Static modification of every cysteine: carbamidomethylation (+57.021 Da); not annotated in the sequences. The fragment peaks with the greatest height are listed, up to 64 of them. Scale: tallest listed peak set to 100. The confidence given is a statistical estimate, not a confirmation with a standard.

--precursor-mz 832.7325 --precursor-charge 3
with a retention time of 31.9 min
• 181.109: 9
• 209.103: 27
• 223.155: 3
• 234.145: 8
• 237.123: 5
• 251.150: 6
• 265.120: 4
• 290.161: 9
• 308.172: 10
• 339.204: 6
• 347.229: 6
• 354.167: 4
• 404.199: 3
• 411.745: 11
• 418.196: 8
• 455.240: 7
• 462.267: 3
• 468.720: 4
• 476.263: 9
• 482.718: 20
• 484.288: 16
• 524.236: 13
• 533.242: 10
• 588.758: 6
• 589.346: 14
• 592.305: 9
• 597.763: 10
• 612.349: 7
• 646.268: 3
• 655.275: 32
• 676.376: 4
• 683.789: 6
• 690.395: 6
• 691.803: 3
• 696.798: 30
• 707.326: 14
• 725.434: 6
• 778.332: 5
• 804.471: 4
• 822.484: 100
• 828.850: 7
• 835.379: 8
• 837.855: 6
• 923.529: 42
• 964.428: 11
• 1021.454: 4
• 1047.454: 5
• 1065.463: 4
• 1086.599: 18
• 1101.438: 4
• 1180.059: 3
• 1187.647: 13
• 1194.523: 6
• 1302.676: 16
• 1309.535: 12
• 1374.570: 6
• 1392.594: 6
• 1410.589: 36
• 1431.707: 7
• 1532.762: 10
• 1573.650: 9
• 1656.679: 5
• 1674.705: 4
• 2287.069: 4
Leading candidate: HAVFHDQETEDTYTPLQHISK
Conf.: very strong, 99%
Mods: none
Elemental formula: C110H162N30O37
Theoretical neutral mass: 2495.1717 Da
Precursor error: +1.6 ppm
Bonds covered: 19 of 20
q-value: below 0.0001
Assigned peaks: 181.109 = a2, 209.103 = b2, 223.155 = internal HI-CO, 234.145 = y2, 237.123 = internal TY-CO, 251.150 = internal HI, 265.120 = internal TY, 290.161 = b3-H2O, 308.172 = b3, 339.204 = internal PLQ, 347.229 = y3, 354.167 = b6²⁺, 411.745 = y7²⁺, 418.196 = b7²⁺, 455.240 = b4, 462.267 = y8²⁺, 476.263 = internal PLQH, 482.718 = b8²⁺, 484.288 = y4, 524.236 = b9-H2O²⁺, 533.242 = b9²⁺, 588.758 = b10-H2O²⁺, 589.346 = internal PLQHI, 592.305 = b5, 597.763 = b10²⁺, 612.349 = y5, 646.268 = b11-H2O²⁺, 655.275 = b11²⁺, 676.376 = internal PLQHIS, 696.798 = b12-H2O²⁺, 707.326 = b6, 725.434 = y6, 778.332 = b13-H2O²⁺, 804.471 = y7-H2O, 822.484 = y7, 828.850 = b14-H2O²⁺, 835.379 = b7, 837.855 = b14²⁺, 923.529 = y8, 964.428 = b8, 1047.454 = b9-H2O, 1065.463 = b9, 1086.599 = y9, 1180.059 = y20²⁺, 1187.647 = y10, 1194.523 = b10, 1302.676 = y11, 1309.535 = b11, 1392.594 = b12-H2O, 1410.589 = b12, 1431.707 = y12, 1532.762 = y13, 1573.650 = b13, 1656.679 = b14-H2O, 1674.705 = b14

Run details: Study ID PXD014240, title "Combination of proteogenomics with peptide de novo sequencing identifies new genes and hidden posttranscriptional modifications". Biological source: Sordaria macrospora. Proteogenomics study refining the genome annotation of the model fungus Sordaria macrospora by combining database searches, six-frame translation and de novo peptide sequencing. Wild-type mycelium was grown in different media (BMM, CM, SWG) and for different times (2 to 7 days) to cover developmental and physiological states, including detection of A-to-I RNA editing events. Conditions of this sample: strain: R19027 (wild type); genotype: wild type; genome: PRJNA391581; material: mycelium; time: 7 days; medium: BMM liquid medium; method: trypsin digestion, pH 8. Digestion: trypsin.